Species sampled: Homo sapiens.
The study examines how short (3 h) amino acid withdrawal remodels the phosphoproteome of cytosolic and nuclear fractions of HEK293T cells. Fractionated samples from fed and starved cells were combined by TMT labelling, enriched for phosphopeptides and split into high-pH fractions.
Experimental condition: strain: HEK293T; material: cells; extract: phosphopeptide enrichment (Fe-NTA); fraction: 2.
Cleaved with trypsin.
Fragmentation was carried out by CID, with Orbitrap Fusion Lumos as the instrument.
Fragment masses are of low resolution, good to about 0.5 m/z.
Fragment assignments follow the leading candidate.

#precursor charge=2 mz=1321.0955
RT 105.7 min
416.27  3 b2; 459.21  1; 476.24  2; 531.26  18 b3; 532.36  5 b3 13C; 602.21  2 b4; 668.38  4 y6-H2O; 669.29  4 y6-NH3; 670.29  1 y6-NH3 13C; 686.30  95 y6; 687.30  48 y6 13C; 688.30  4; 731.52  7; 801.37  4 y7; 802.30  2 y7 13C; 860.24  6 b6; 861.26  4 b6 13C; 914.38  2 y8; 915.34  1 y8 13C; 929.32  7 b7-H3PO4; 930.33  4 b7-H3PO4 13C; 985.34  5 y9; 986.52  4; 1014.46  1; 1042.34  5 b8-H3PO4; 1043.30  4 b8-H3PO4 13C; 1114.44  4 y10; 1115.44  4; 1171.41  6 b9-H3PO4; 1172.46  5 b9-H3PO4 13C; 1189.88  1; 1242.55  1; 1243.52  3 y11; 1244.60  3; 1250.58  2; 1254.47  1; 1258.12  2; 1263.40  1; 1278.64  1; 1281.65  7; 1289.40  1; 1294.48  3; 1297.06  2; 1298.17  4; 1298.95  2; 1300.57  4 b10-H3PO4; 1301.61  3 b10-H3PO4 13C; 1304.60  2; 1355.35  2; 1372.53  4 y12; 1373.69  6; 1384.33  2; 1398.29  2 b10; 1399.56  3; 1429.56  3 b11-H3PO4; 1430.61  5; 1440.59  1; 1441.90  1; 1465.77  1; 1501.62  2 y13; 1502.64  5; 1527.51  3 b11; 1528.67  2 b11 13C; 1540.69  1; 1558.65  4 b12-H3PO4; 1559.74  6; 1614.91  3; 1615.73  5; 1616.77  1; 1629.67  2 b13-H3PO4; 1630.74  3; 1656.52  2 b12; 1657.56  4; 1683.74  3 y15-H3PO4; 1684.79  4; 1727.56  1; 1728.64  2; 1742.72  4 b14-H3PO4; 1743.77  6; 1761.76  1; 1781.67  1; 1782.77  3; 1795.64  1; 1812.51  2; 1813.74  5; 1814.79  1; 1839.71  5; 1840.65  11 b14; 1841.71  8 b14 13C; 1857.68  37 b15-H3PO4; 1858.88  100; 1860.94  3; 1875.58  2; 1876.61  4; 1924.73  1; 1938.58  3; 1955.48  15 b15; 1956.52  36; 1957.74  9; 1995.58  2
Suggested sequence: (tmt)-GEDAEES(ph)LEEEEALDPLGIMR
Confidence: 99%
Mods: a TMT 6/10/11-plex tag on the N-terminus and phosphorylation on S7
Elemental formula: C104[13C]4H175N25[15N]O46PS
Calculated mass: 2640.1717 Da
Protein match: HCLS1-binding protein 3 (HS1BP3, Q53T59)
Residues: 188-208
Species: Homo sapiens
Neutral mass: 2640.176 Da